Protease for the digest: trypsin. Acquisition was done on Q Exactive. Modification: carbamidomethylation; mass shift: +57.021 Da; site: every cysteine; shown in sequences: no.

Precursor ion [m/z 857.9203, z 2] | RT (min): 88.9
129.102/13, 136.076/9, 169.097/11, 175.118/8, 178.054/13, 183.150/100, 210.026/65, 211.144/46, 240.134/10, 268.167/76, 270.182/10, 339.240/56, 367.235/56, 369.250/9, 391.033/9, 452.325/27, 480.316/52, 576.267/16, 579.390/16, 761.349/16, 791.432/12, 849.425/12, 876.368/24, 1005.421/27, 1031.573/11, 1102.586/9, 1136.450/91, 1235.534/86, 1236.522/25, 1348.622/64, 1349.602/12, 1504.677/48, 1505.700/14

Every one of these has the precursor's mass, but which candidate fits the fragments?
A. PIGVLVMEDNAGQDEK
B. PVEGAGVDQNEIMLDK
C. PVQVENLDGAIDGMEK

A = PIGVLVMEDNAGQDEK. Series b and y, matched ions: 13 for A, 0 for B and 0 for C.

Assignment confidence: 99%
Peak assignments: 183.15: a2; 1136.45: y10; 1235.53: y11; 268.17: b3; 1348.62: y12; 339.24: a4; 367.24: b4; 480.32: b5; 1504.68: y14; 211.14: b2; 452.33: a5; 1005.42: y9; 876.37: y8; 579.39: b6; 576.27: y5; 761.35: y7; 129.10: y1-H2O; 270.18: internal IGV; 369.25: internal GVLV